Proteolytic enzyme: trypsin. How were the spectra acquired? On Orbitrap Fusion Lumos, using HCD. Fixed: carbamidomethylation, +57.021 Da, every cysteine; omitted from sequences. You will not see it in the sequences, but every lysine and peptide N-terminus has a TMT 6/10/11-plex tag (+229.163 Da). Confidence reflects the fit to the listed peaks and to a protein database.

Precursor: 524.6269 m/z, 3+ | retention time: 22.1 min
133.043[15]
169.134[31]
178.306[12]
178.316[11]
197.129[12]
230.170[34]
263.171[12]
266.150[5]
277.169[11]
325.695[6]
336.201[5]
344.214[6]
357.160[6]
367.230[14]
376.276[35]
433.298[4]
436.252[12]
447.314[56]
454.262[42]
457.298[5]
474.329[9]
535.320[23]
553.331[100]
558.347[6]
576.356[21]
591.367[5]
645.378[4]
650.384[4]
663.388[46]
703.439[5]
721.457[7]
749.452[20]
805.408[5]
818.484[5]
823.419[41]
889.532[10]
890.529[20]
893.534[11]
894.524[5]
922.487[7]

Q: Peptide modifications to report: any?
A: No.

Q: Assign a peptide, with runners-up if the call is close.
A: HSVPVCSEAK
How sure: high

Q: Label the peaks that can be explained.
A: 553.33 (b3), 447.31 (y2), 663.39 (y4), 454.26 (b2), 823.42 (y5), 376.28 (y1), 230.17 (tag ion), 169.13 (VP-CO internal), 535.32 (b3-H2O), 576.36 (y3), 749.45 (b5), 133.04 (imm(C(cam))), 367.23 (b1), 197.13 (VP internal), 436.25 (b2-H2O), 277.17 (b3 2+), 721.46 (a5), 922.49 (y6), 357.16 (PVC internal), 558.35 (y3-H2O), 325.70 (b4 2+), 805.41 (y5-H2O), 645.38 (y4-H2O), 650.38 (b4)

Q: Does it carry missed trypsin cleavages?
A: There are none.